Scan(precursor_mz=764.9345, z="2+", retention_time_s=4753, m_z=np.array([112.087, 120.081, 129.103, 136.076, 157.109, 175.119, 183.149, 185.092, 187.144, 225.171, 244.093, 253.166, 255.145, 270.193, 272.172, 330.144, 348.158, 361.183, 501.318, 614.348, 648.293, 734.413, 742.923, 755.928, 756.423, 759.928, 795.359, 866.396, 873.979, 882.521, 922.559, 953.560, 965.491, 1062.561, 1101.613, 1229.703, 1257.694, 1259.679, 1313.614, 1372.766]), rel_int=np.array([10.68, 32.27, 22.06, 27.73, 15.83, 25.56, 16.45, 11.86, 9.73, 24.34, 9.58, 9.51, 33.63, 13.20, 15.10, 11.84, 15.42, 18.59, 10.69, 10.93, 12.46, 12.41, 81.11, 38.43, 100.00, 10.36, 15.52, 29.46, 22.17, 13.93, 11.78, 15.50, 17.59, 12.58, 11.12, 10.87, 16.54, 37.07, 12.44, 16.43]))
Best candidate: RLPTGNIGISFTPR
Confidence in the match: high, 90%
Chemical formula: C68H113N21O19; Precursor error: +1.5 ppm; Matched intensity: 46%; Species: Tenebrio molitor; Order not shown by the fragments: P3-I9, S10-T12
Fragment matches:
Imm-R-NH3: 112.087
Imm-F: 120.081
y1-H2O: 157.109
y1: 175.119
b2-NH3: 253.166
y2-NH3: 255.145
b2: 270.193
y2: 272.172
prec-H2O(2+): 755.928
prec-NH3(2+): 756.423
b9: 922.559
a12: 1229.703
b12: 1257.694
y12: 1259.679
y13: 1372.766

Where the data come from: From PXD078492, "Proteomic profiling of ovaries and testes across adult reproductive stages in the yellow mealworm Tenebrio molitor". The biological source of the sample is Tenebrio molitor. Peptides were produced with trypsin as the protease. MS/MS on Q Exactive HF, fragmentation by HCD.